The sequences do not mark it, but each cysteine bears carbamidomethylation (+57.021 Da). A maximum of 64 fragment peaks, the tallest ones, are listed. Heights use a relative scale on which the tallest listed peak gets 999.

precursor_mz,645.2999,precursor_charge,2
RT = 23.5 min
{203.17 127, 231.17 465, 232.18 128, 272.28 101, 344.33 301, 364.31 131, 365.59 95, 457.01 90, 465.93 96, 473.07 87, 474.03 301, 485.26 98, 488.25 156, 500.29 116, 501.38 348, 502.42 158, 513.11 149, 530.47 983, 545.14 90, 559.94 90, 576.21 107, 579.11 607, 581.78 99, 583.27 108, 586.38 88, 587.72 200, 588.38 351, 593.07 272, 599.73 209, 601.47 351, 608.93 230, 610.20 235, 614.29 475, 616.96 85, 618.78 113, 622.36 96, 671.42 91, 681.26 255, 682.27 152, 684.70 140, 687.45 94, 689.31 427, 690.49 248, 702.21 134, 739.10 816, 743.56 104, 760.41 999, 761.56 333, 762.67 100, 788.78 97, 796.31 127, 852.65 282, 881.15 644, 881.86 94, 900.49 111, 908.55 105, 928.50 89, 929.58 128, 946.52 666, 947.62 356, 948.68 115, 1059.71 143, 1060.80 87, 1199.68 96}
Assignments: {"364.31": "y3", "501.38": "y4", "588.38": "y5", "689.31": "y6", "760.41": "y7", "946.52": "y8", "474.03": "y8++", "1059.71": "y9", "231.17": "b2", "344.33": "b3", "601.47": "b5", "671.42": "y6-H2O", "928.50": "y8-H2O", "908.55": "b8-H2O", "203.17": "a2", "530.47": "b4 or y9++", "690.49": "y6 isotope", "761.56": "y7 isotope", "947.62": "y8 isotope", "1060.80": "y9 isotope"}
Call: TQ(+0.98)IWATSHGCK (almost certain)
Mods: deamidation on Q2
Chemical formula: C55H84N16O18S
Calculated mass: 1288.5870 Da
Precursor error: -1.4 ppm
Share of listed intensity explained: 47%
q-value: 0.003
Precursor neutral mass: 1288.585 Da
Order taken from the database: T1-Q2, G9-K11

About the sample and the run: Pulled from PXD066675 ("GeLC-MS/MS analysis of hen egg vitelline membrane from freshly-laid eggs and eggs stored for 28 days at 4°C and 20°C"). The sample analysed here came from Gallus gallus. The sample: strain: Lohmann Tradition laying hens; material: egg vitelline membrane; time: 28 days storage; treatment: storage at 20 °C. Proteolytic enzyme: trypsin. For these measurements the instrument was LTQ Orbitrap Velos. MS2 resolution: low (0.5 m/z tolerance).